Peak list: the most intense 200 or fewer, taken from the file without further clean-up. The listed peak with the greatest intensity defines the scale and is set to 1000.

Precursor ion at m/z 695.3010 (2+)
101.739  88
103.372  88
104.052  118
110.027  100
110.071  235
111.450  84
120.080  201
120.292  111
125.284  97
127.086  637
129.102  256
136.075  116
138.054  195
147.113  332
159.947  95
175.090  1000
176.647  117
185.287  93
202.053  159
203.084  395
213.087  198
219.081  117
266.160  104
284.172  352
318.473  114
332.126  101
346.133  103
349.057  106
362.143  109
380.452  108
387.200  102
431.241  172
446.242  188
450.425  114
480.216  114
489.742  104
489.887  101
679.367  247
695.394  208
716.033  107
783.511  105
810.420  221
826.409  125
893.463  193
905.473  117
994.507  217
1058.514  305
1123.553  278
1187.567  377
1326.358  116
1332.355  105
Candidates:
1) AMETM(+15.99)MFTFHK (low)
2) AMETMM(+15.99)FTFHK (low)
The fragments leave the site open.
From protein: Protein S100-A10 (S100A10, P60903); Protein positions: 8-18; Organism: Homo sapiens; Neutral mass: 1388.587 Da
Labelled peaks (top candidate):
104.052: immonium M
110.071: immonium H
120.080: immonium F
129.102: y1-H2O
147.113: y1
175.090: a2
203.084: b2
266.160: y2-H2O
284.172: y2
332.126: b3
431.241: y3
679.367: y5

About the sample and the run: Material from Homo sapiens was analysed. Fragmentation = HCD.